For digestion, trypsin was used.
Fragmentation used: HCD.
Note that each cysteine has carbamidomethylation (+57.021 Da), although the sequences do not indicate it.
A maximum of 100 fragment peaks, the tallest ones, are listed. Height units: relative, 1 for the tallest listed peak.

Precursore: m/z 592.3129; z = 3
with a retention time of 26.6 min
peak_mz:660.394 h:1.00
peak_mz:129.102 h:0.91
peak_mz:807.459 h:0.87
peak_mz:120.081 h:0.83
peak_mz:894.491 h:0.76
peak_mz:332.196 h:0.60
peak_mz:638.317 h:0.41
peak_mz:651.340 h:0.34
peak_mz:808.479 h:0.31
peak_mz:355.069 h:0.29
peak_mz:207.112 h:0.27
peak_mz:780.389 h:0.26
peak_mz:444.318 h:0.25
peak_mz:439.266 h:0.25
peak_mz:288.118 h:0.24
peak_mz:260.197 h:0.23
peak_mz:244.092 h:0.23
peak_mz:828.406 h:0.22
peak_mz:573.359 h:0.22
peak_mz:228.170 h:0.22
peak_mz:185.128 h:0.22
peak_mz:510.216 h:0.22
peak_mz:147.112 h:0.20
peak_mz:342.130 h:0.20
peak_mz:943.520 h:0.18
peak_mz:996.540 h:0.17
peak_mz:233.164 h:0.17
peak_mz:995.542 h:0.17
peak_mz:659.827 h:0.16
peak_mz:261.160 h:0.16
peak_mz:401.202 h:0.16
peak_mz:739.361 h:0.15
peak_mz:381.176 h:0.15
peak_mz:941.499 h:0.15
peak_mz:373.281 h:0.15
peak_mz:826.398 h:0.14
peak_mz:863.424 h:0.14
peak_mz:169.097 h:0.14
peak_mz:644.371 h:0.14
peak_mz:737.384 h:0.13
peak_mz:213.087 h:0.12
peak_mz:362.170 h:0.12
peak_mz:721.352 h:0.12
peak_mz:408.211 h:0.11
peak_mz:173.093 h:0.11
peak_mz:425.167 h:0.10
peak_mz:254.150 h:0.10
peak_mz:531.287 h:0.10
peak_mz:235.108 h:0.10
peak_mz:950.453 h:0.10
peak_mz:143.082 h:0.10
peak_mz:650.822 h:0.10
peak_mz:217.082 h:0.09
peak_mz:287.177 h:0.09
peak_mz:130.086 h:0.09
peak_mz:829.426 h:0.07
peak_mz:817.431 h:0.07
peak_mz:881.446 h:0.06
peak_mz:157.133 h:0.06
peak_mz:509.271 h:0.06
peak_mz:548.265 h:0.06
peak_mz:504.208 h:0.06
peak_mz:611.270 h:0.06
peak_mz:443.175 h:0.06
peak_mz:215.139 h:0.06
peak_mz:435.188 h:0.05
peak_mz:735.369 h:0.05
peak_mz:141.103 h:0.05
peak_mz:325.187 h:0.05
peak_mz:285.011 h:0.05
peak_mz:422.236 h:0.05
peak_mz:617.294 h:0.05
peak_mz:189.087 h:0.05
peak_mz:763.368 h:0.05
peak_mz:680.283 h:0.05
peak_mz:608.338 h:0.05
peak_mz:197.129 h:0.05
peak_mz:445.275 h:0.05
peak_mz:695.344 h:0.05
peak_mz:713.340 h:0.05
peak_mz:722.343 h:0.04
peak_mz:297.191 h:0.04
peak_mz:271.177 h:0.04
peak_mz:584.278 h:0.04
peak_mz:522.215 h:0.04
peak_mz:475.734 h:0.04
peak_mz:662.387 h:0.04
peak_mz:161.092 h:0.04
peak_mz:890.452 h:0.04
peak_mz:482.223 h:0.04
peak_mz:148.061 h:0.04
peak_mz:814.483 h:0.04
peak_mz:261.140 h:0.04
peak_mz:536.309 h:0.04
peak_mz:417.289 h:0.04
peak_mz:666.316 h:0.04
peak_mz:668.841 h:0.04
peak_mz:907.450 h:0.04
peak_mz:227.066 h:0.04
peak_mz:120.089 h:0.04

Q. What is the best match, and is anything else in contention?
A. (carb)-VKPAPDETSFSEALLK
ID confidence: secure

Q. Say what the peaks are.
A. {"147.112": "y1", "260.197": "y2", "373.281": "y3", "444.318": "y4", "573.359": "y5", "660.394": "y6", "807.459": "y7", "894.491": "y8", "995.542": "y9", "668.841": "y12^2", "143.082": "b1", "271.177": "b2", "439.266": "b4", "651.340": "b6", "780.389": "b7", "881.446": "b8", "666.316": "b12^2", "129.102": "y1-H2O", "130.086": "y1-NH3", "659.827": "y12-H2O^2", "695.344": "y13-H2O^2", "254.150": "b2-NH3", "422.236": "b4-NH3", "763.368": "b7-NH3", "863.424": "b8-H2O", "950.453": "b9-H2O", "475.734": "b9-H2O^2", "141.103": "int(PA-CO)", "157.133": "int(AL-CO)", "161.092": "int(TS-CO)", "169.097": "int(PA)", "185.128": "int(AL)", "189.087": "int(TS)", "207.112": "int(SF-CO)", "213.087": "int(PD)", "217.082": "int(SE)", "235.108": "int(SF)", "288.118": "int(SEA)", "297.191": "int(KPA)", "342.130": "int(PDE)", "381.176": "int(PAPD)", "401.202": "int(SEAL)", "435.188": "int(FSEA)", "443.175": "int(PDET)", "510.216": "int(PAPDE)", "611.270": "int(PAPDET)", "120.081": "imm F", "996.540": "y9+i"}

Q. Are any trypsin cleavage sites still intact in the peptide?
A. None.

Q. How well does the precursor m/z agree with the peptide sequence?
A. Theoretical m/z = 592.3122, thus error = +1.1 ppm.

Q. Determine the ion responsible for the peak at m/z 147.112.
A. The peak at m/z 147.112 is y1: the last residue (K), charge 1+.